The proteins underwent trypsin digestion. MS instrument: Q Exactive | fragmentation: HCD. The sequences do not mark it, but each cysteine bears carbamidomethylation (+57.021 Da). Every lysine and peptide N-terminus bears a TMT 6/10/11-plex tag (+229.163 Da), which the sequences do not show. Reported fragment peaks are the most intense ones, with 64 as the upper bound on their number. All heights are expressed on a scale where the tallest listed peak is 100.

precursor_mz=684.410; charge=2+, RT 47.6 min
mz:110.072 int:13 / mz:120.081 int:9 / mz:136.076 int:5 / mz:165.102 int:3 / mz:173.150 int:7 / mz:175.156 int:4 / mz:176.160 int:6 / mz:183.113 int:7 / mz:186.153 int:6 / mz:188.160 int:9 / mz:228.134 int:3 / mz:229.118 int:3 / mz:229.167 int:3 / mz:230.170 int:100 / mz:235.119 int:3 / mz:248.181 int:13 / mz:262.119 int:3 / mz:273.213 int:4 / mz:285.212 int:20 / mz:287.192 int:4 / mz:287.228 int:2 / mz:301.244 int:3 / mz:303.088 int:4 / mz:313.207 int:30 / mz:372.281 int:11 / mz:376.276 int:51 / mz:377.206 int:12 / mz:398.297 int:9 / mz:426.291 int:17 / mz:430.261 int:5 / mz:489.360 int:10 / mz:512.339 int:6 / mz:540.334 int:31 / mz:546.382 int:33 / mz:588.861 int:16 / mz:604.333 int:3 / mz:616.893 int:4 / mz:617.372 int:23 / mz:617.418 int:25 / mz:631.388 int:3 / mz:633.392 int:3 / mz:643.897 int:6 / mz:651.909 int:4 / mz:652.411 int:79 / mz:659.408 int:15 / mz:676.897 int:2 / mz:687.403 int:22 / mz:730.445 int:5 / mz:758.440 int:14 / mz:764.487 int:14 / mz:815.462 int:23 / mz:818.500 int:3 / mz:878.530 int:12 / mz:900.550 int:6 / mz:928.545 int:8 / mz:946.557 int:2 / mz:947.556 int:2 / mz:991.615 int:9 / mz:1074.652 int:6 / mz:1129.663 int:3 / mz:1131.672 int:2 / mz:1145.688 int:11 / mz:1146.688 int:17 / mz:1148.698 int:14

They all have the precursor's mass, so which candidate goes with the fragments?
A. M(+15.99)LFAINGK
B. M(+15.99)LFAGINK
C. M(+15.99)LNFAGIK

Result: C, M(+15.99)LNFAGIK.

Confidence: near certain
What each peak is:
120.081	Imm-F
230.170	whole tag
376.276	y1
377.206	b1
426.291	b2-CH4SO
489.360	y2
540.334	b3-CH4SO
546.382	y3
604.333	b3
617.418	y4
652.411	precursor-CH4SO(2+)
687.403	b4-CH4SO
758.440	b5-CH4SO
764.487	y5
815.462	b6-CH4SO
878.530	y6
928.545	b7-CH4SO
991.615	y7